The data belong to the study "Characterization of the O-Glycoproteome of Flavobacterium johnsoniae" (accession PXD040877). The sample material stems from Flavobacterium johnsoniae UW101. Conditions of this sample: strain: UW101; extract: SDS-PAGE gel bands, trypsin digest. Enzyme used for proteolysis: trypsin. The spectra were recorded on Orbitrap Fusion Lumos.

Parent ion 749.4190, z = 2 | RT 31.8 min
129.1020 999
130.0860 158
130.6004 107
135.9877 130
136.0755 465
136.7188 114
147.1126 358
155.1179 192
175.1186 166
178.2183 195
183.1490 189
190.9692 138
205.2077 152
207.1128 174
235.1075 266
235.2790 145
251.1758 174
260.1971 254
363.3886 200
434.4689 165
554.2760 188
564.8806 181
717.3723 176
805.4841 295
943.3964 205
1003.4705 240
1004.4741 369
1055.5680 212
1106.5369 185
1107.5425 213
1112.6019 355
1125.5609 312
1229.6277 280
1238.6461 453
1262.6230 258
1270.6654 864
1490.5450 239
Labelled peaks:
147.1126 → y1 +K
260.1971 → y2 +I
805.4841 → y7
1112.6019 → y10 +GYS
1270.6654 → y12 +GT
1125.5609 → b11
1238.6461 → b12 +L
129.1020 → y1-H2O
130.0860 → y1-NH3
1107.5425 → b11-H2O
554.2760 → b11-H2O^2+
207.1128 → int FS-CO
235.1075 → int FS
136.0755 → imm(Y)
Putative peptide: KVGTGYSPTFSLIK
Match confidence: confident, 99%
Modifications: none
Matched intensity: 55%
Protein's organism: Flavobacterium johnsoniae
Neutral mass: 1496.823 Da